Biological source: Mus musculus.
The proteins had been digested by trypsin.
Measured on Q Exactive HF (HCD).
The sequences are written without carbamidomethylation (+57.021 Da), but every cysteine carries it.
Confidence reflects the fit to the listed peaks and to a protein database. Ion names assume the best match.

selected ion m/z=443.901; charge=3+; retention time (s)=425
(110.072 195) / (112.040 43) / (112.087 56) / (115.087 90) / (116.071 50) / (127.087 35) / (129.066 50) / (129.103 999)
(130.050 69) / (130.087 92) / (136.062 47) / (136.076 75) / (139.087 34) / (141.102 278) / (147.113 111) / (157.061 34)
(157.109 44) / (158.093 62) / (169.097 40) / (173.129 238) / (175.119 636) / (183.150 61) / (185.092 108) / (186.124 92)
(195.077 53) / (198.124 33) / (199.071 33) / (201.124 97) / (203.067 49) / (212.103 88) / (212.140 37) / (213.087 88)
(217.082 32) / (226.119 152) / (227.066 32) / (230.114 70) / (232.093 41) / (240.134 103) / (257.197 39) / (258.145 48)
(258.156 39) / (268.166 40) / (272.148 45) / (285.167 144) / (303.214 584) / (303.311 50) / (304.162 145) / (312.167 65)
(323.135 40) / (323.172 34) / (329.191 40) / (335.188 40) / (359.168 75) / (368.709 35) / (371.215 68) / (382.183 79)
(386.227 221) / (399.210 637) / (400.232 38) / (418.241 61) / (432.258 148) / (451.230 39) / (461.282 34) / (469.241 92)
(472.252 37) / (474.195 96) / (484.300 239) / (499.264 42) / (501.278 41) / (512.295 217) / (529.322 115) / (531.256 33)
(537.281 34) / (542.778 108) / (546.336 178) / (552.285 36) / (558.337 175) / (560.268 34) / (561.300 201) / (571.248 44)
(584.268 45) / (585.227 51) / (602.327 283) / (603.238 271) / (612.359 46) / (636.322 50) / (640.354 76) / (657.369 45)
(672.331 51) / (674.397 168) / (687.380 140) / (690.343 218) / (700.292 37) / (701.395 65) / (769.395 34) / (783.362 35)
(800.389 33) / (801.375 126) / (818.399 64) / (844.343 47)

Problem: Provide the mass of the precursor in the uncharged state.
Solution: The expression (m/z − 1.00728) × 3 evaluates to 1328.681 Da.

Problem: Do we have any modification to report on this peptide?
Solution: No, nothing to report.

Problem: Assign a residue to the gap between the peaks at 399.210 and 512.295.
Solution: Peak-to-peak difference 113.085; matches leucine or isoleucine (L/I), residue mass 113.084.

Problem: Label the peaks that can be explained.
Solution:
immonium R-NH3: 112.087
y1-H2O+: 157.109
y1-NH3+: 158.093
y1+: 175.119
y4-H2O++: 272.148
b2+: 285.167
y2+: 304.162
b5-NH3++: 312.167
a3+: 371.215
b3-NH3+: 382.183
b3+: 399.210
y3+: 432.258
a4+: 484.300
b4+: 512.295
y4+: 561.300
a5+: 612.359
b5+: 640.354
y5-H2O+: 672.331
y5+: 690.343
b6+: 769.395
y6-H2O+: 800.389
y6-NH3+: 801.375
y6+: 818.399

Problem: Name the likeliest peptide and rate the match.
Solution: RQNLQEEKER
Match confidence: 99%

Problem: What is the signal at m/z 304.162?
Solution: m/z 304.162 = y2+; the last 2 residues (ER), charge 1+.

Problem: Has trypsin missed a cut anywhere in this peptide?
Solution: The chain stayed uncut after R1 and K8, which makes 2.

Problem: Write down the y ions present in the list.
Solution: y1, y2, y3, y4, y5 and y6.

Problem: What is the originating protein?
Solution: FAS-associated factor 2 (Faf2, Q3TDN2), residues 336 to 345.